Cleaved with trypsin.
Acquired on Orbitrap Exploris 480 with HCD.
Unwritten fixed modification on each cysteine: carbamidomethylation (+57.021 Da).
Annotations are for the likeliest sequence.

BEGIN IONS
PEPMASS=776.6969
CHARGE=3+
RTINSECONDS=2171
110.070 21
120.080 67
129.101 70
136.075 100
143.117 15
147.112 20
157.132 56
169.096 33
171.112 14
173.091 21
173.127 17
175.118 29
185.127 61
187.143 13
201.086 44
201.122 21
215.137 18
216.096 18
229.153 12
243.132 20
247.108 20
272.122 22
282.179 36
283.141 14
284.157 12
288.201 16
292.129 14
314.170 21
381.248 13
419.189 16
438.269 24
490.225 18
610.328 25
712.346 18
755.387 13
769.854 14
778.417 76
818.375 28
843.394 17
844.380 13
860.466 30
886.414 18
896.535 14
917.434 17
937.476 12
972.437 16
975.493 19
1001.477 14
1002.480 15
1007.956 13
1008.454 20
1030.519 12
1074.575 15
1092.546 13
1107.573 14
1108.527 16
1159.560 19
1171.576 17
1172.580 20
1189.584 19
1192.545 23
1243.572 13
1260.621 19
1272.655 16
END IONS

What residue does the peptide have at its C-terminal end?
K (lysine).

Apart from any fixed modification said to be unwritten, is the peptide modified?
The answer is no.

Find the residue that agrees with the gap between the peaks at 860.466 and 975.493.
A difference of 115.027 is observed; it matches aspartate (D), residue mass 115.027.

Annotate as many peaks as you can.
ion	m/z
y1	147.112
y5	610.328
y7	860.466
y8	975.493
y10	1189.584
y11	1260.621
y12^2	712.346
y13^2	769.854
y14^2	843.394
y16^2	972.437
y17^2	1007.956
b2	185.127
b3	314.170
y1-18	129.101
y10-18	1171.576
a2	157.132
internal AEA	272.122
immonium H	110.070
immonium F	120.080
immonium Y	136.075
y17^2 iso1	1008.454
y10-18 iso1	1172.580

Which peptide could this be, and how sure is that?
IAEAEEFDYADVDHLGSYRK - very strong

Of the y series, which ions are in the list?
y1, y5, y7, y8, y10, y11, y12, y13, y14, y16 and y17.